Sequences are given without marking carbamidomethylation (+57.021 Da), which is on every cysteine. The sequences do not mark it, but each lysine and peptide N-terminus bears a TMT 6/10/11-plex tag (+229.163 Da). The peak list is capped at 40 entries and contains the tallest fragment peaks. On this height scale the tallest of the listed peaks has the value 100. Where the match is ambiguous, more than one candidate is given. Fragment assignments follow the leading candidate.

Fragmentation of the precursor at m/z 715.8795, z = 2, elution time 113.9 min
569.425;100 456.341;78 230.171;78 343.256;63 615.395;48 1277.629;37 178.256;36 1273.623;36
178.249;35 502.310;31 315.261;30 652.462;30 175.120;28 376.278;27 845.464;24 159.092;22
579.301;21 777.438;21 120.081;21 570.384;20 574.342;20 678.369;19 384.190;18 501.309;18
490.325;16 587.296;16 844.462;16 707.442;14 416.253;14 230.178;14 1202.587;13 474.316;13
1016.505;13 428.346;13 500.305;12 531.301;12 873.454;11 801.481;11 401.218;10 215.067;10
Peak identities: tag ion = 230.171 | y1 = 175.120 | imm(W) = 159.092 | a2 = 574.342 | y3-NH3 = 384.190 | y4 = 587.296 | b4 = 844.462 | b1 = 416.253 | y3 = 401.218
Peptide: WWLEWPER
Assignment confidence: 0.90
Could also be: none
Calculated monoisotopic mass: 1429.7346 Da | Precursor mass error: +6.9 ppm | Matched intensity: 21% | Protein's organism: Desulfitobacterium hafniense | Order taken from the database: W2-E4, P6-E7

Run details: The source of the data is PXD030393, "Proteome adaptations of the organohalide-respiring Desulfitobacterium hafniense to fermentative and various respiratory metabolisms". Source organism: Desulfitobacterium hafniense DCB-2. Conditions of this sample: strain: DCB-2; material: cells; extract: OFF-Gel peptide fraction; fraction: 02. Enzymatic digestion was performed using trypsin. Instrument and fragmentation method: Orbitrap Fusion Lumos, HCD.